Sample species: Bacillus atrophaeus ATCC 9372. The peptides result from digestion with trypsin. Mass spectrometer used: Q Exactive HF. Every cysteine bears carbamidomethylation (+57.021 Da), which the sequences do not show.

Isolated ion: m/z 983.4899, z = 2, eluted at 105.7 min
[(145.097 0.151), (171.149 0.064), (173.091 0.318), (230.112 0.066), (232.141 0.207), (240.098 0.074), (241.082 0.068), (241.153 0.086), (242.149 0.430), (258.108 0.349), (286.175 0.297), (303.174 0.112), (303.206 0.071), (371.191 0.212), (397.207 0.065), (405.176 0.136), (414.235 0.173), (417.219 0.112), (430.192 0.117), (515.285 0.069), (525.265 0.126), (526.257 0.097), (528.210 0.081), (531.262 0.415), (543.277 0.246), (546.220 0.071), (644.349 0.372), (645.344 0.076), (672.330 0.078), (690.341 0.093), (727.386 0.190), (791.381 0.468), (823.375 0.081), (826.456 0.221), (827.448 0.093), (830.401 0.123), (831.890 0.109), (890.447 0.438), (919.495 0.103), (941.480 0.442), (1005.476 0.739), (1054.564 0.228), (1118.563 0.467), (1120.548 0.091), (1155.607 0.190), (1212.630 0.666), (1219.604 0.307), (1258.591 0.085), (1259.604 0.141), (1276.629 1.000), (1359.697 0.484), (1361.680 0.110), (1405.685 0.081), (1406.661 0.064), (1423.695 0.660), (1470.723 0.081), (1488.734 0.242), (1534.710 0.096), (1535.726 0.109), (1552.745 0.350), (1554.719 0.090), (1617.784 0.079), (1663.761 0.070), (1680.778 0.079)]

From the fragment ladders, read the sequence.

With m/z 983.4899 and charge 2+, the precursor has a neutral mass of 1964.965 Da.

With water plus a proton (19.018) as the starting point, the y ladder from the C-terminus reads:
y2 232.141: +213.123 = perhaps G + R, or N + V (order unknown)
y3 303.174: +71.033 = A
y4 417.219: +114.045 = N
y5 531.262: +114.043 = N
y6 644.349: +113.087 = L/I
y7 791.381: +147.032 = M(+15.99)
y8 890.447: +99.066 = V
y9 1005.476: +115.029 = D
y10 1118.563: +113.087 = L/I
y11 1219.604: +101.041 = T
y12 1276.629: +57.025 = G
y13 1423.695: +147.066 = F
y14 1552.745: +129.050 = E
End of the y ladder to MH+: 413.23 = residues not identified by this step

In the b series, reading runs from the N-terminus and begins at a proton (1.007):
b2 173.091: +172.084 = perhaps A + T (order unknown)
b3 286.175: +113.084 = L/I
b4 414.235: +128.060 = Q
b5 543.277: +129.042 = E
b6 690.341: +147.064 = F

These steps get as far as [172.084 Da]LQEFGTLDVM(+15.99)LNNA[213.123 Da], leaving the gaps open. Each L may be isoleucine.

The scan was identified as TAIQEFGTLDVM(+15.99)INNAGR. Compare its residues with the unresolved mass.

172.084: TA, 172.085 by calculation
213.123: GR, 213.123 by calculation
Calculated mass 1964.963 Da; observed 1964.965 Da.

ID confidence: 0.99
Ions assigned: 1276.629 y12; 1005.476 y9; 1212.630 y12-CH4SO; 1423.695 y13; 1359.697 y13-CH4SO; 791.381 y7; 1118.563 y10; 941.480 y9-CH4SO; 890.447 y8; 242.149 internal IQ; 531.262 y5; 644.349 y6; 1552.745 y14; 258.108 internal QE; 173.091 b2; 1219.604 y11; 286.175 b3; 543.277 b5; 1488.734 y14-CH4SO; 1054.564 y10-CH4SO; 826.456 y8-CH4SO; 371.191 internal IQE; 232.141 y2; 727.386 y7-CH4SO; 1155.607 y11-CH4SO; 414.235 b4; 145.097 a2; 1259.604 y12-NH3; 405.176 internal QEF; 525.265 b5-H2O; 830.401 b8-H2O; 417.219 y4; 303.174 y3; 1535.726 y14-NH3; 831.890 y15-H2O^2; 1534.710 y14-H2O; 690.341 b6; 1405.685 y13-H2O; 1680.778 y15; 672.330 b6-H2O; 240.098 internal QE-H2O; 1663.761 y15-NH3; 515.285 a5; 230.112 internal QE-CO; 397.207 b4-NH3; 1406.661 y13-NH3